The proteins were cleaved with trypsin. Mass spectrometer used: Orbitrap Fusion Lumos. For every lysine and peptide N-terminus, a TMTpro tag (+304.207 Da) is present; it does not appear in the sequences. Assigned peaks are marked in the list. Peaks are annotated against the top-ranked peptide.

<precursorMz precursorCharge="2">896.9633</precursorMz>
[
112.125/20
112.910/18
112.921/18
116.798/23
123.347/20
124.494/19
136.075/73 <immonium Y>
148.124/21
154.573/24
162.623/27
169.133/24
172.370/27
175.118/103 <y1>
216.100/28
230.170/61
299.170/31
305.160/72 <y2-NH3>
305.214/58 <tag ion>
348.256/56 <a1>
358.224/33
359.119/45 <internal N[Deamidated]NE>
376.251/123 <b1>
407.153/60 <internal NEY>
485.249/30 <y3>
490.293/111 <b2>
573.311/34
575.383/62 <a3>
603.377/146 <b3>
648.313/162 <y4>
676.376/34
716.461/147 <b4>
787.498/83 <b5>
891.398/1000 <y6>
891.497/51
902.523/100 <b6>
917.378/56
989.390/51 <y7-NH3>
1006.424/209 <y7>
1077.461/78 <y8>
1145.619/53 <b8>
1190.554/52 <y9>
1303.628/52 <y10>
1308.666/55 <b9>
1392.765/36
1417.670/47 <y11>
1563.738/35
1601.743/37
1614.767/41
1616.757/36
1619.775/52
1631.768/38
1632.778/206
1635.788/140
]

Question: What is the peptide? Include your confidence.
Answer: ANLLAN[Deamidated]NEYYFR
Match confidence: 0.99

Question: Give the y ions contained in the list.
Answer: y1, y3, y4, y6, y7, y8, y9, y10 and y11.

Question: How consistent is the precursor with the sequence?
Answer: theoretical_mz=896.9631; error=+0.2 ppm.

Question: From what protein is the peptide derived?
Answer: Titin (Ttn, A2ASS6), residues 19851 to 19862.

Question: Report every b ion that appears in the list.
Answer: b1, b2, b3, b4, b5, b6, b8 and b9.